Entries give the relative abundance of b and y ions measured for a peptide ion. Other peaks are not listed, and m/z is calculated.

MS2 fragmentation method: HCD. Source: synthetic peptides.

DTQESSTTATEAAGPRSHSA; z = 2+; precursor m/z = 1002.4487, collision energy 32
217.082 19 b2
314.146 12 y3
345.140 42 b3
401.178 6 y4
474.183 51 b4
561.215 19 b5
628.305 3 y13(2+)
648.247 6 b6
654.332 33 y6
678.829 4 y14(2+)
711.353 100 y7
722.345 6 y15(2+)
749.295 4 b7
765.861 13 y16(2+)
782.390 62 y8
830.382 11 y17(2+)
850.342 6 b8
853.427 84 y9
894.411 9 y18(2+)
914.409 8 b18(2+)
921.380 3 b9
944.935 14 y19(2+)
957.925 5 b19(2+)
982.470 54 y10
1083.518 92 y11
1154.555 82 y12
1255.603 60 y13
1356.650 29 y14
1443.682 22 y15
1530.714 14 y16

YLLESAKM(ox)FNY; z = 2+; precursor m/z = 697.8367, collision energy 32
182.081 11 y1
277.155 100 b2
296.124 8 y2
390.239 10 b3
443.193 1 y3
476.744 1 b8(2+)
519.281 4 b4
559.763 1 y9(2+)
590.228 4 y4
606.313 1 b5
677.350 4 b6
718.323 9 y5
789.360 7 y6
805.445 3 b7
876.392 15 y7
952.481 4 b8
1005.435 10 y8
1099.549 3 b9
1118.519 11 y9
1213.592 1 b10
1231.603 1 y10

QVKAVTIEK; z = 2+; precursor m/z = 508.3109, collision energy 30
147.113 87 y1
228.134 18 b2
276.155 53 y2
356.229 2 b3
389.239 16 y3
394.747 27 y7(2+)
427.266 3 b4
444.282 4 y8(2+)
490.287 56 y4
526.335 5 b5
589.356 38 y5
627.382 7 b6
660.393 74 y6
740.466 5 b7
788.488 100 y7
869.509 7 b8
887.556 7 y8

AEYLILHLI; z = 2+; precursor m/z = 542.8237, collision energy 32
132.102 4 y1
201.087 100 b2
245.186 9 y2
364.150 45 b3
382.245 71 y3
442.784 3 y7(2+)
477.234 11 b4
495.329 43 y4
590.318 2 b5
608.413 55 y5
721.497 32 y6
840.461 3 b7
884.560 34 y7